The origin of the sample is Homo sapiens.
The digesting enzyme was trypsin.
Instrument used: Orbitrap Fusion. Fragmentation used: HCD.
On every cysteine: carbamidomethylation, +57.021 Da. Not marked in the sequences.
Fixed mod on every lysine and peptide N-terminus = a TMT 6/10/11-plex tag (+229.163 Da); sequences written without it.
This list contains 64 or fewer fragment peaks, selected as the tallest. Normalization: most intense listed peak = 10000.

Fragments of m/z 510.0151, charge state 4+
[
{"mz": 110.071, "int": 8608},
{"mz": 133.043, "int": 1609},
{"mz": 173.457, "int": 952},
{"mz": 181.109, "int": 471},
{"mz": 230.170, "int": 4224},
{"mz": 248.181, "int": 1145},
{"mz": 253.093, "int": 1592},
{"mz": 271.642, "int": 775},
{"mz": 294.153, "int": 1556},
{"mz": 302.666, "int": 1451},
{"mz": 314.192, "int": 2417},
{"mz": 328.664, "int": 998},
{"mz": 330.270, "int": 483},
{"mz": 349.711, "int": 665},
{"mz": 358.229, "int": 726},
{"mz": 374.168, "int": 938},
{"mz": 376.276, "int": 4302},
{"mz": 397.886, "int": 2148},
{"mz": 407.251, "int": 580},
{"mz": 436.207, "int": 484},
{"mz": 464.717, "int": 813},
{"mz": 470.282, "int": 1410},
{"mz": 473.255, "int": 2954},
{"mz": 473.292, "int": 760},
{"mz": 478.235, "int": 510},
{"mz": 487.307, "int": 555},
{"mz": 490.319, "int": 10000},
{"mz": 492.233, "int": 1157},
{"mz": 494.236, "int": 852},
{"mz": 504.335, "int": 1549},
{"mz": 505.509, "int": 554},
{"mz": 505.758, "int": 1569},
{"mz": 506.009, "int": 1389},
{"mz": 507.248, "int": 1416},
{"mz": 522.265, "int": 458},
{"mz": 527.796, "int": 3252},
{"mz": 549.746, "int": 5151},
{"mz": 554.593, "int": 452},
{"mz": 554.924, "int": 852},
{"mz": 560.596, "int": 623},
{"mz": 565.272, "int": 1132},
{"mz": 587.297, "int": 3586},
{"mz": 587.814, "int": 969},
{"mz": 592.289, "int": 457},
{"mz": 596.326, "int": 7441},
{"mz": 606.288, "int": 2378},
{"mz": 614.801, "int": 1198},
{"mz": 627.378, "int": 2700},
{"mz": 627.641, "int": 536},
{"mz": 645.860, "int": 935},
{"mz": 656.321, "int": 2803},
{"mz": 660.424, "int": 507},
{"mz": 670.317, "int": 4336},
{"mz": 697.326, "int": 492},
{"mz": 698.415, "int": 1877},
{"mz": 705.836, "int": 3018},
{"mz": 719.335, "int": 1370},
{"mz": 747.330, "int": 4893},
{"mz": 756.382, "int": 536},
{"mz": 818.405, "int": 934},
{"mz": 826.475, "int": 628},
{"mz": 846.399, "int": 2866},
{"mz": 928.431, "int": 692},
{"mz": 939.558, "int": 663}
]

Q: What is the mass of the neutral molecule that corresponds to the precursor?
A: Result 2036.031 Da; calc: (m/z − 1.00728) × 4.

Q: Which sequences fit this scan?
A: QDNCVHDLQAHNK [99%]

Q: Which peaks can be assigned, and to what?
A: {"376.276": "y1", "490.319": "y2", "627.378": "y3", "314.192": "y3²⁺", "698.415": "y4", "349.711": "y4²⁺", "826.475": "y5", "939.558": "y6", "470.282": "y6²⁺", "527.796": "y7²⁺", "596.326": "y8²⁺", "397.886": "y8³⁺", "645.860": "y9²⁺", "522.265": "y11³⁺", "358.229": "b1", "473.255": "b2", "587.297": "b3", "747.330": "b4", "846.399": "b5", "492.233": "b6²⁺", "549.746": "b7²⁺", "606.288": "b8²⁺", "670.317": "b9²⁺", "705.836": "b10²⁺", "554.593": "b12³⁺", "473.292": "y2-NH3", "587.814": "y8-NH3²⁺", "697.326": "b10-NH3²⁺", "719.335": "a4", "818.405": "a5", "505.509": "precursor-H2O⁴⁺", "505.758": "precursor-NH3⁴⁺", "253.093": "int HD", "494.236": "int HDLQ", "110.071": "imm. H", "133.043": "imm. C(cam)", "230.170": "intact tag", "506.009": "precursor-NH3⁴⁺ 13C", "554.924": "b12³⁺ 13C"}

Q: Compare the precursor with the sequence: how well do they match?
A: The m/z should be 510.0139 in theory, so the error is +2.4 ppm.

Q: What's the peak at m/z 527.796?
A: You are looking at y7²⁺ at m/z 527.796, which corresponds to the last 7 residues (DLQAHNK), charge 2+.